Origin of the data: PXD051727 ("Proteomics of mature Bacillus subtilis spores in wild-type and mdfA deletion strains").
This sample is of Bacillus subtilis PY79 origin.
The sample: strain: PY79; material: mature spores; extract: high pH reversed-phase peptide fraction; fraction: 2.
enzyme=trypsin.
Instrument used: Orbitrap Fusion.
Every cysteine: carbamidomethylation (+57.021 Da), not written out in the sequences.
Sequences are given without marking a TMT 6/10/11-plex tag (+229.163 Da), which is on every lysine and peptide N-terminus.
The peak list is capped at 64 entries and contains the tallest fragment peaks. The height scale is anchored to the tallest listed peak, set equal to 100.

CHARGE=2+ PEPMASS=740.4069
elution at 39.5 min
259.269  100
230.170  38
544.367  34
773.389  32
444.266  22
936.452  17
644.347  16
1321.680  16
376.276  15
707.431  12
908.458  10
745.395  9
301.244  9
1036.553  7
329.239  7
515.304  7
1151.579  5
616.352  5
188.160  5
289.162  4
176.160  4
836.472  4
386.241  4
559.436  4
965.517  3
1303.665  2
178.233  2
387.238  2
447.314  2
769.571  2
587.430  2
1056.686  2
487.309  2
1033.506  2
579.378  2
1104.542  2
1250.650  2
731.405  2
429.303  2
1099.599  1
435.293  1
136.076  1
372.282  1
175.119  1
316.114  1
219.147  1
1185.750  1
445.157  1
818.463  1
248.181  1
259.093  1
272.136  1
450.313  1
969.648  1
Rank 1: VDAEEYPAK
Estimated probability: 99%
Alternative assignments: none close
Molecular formula: C61[13C]8H108N12[15N]2O21; Monoisotopic mass: 1478.8023 Da; Error: -2.0 ppm; Share of listed intensity explained: 62%; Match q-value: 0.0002; Protein: 3-oxoacyl-[acyl-carrier-protein] synthase 2 (fabF, O34340); Protein positions: 41-49; Protein's organism: Bacillus subtilis; Measured neutral mass: 1478.799 Da
What each peak is: 136.076 = imm. Y, 230.170 = tag ion, 259.093 = internal EE, 301.244 = a1, 316.114 = internal DAE, 329.239 = b1, 376.276 = y1, 429.303 = y2-18, 444.266 = b2, 445.157 = internal DAEE, 447.314 = y2, 487.309 = a3, 515.304 = b3, 544.367 = y3, 616.352 = a4, 644.347 = b4, 707.431 = y4, 731.405 = precursor-18^2, 745.395 = a5, 773.389 = b5, 818.463 = y5-18, 836.472 = y5, 908.458 = a6, 936.452 = b6, 965.517 = y6, 1033.506 = b7, 1036.553 = y7, 1104.542 = b8, 1151.579 = y8